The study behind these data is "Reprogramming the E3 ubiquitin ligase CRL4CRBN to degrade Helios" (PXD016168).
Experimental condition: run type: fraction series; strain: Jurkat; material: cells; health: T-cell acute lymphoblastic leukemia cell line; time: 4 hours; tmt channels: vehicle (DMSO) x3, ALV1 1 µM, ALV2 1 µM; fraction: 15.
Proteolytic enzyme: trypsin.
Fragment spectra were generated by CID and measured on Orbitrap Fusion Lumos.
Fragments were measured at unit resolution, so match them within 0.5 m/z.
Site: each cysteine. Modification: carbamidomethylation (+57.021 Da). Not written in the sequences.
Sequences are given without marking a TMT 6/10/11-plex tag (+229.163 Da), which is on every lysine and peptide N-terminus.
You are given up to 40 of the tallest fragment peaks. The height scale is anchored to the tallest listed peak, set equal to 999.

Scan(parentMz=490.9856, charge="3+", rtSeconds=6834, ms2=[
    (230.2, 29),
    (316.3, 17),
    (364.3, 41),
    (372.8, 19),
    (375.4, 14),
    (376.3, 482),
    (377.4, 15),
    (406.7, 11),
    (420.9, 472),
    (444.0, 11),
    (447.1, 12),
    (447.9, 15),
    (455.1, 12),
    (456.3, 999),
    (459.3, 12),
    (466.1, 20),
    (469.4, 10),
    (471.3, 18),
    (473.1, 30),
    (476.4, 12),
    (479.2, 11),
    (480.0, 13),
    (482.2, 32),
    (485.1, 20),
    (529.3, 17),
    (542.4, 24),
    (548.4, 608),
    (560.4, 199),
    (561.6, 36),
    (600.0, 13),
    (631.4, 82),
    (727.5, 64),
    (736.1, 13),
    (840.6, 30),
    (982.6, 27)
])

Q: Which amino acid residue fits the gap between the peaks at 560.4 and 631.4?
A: Gap of 71.0 observed, consistent with residue mass 71.0 for alanine (A).

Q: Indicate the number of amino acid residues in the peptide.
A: 10 residues long.

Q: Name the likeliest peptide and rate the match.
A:
#1 ALQGQLAALK - high, 99%

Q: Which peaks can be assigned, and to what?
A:
376.3,y1
377.4,y1 iso1
420.9,b6^2+
456.3,b7^2+
548.4,b9^2+
560.4,y3
561.6,y3 iso1
631.4,y4
727.5,b5
840.6,b6
982.6,b8

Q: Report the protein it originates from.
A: Centrosomal protein of 104 kDa (CEP104, O60308), residues 701 to 710.

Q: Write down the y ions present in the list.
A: y1, y3 and y4.

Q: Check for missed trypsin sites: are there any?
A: No, none.